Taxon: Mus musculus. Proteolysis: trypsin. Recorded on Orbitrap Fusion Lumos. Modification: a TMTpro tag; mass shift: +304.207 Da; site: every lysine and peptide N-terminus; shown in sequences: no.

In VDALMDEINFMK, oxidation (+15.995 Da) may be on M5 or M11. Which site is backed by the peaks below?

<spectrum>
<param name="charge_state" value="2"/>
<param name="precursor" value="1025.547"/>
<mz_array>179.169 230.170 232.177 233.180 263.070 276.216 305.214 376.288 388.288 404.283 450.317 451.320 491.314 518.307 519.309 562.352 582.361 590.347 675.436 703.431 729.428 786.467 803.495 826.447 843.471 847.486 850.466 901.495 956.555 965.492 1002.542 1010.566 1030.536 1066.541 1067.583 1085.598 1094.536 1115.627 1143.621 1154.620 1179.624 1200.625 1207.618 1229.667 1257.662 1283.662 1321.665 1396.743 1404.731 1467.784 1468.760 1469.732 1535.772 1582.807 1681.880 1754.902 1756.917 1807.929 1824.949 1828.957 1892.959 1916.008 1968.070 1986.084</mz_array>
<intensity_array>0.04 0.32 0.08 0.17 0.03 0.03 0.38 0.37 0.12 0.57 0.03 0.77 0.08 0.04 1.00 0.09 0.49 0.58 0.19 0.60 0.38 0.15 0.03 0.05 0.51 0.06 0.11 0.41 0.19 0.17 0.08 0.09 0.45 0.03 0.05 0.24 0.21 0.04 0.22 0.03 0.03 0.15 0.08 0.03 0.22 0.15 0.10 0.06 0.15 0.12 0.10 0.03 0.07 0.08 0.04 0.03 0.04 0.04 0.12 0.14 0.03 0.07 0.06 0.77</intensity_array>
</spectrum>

The evidence from y2 at 582.361, y3 at 729.428 and y4 at 843.471 fits M5 and not M11. The site of modification is M5; the peptide is VDALM(ox)DEINFMK.

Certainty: high
Explained peaks: {"internal-M(ox)D": 263.070, "intact tag": 305.214, "a1": 376.288, "b1": 404.283, "y1": 451.320, "a2": 491.314, "b2": 519.309, "a3": 562.352, "y2": 582.361, "b3": 590.347, "a4": 675.436, "b4": 703.431, "y3": 729.428, "b5-CH4SO": 786.467, "y4-NH3": 826.447, "y4": 843.471, "b5": 850.466, "b6-CH4SO": 901.495, "y5": 956.555, "b6": 965.492, "b7-CH4SO": 1030.536, "a7": 1066.541, "y6-H2O": 1067.583, "y6": 1085.598, "b7": 1094.536, "b8-CH4SO": 1143.621, "a8": 1179.624, "y7": 1200.625, "b8": 1207.618, "b9-CH4SO": 1257.662, "y8-CH4SO": 1283.662, "b9": 1321.665, "y9-CH4SO": 1396.743, "b10-CH4SO": 1404.731, "y10-CH4SO": 1467.784, "b11-CH4SO": 1535.772, "y11-CH4SO": 1582.807}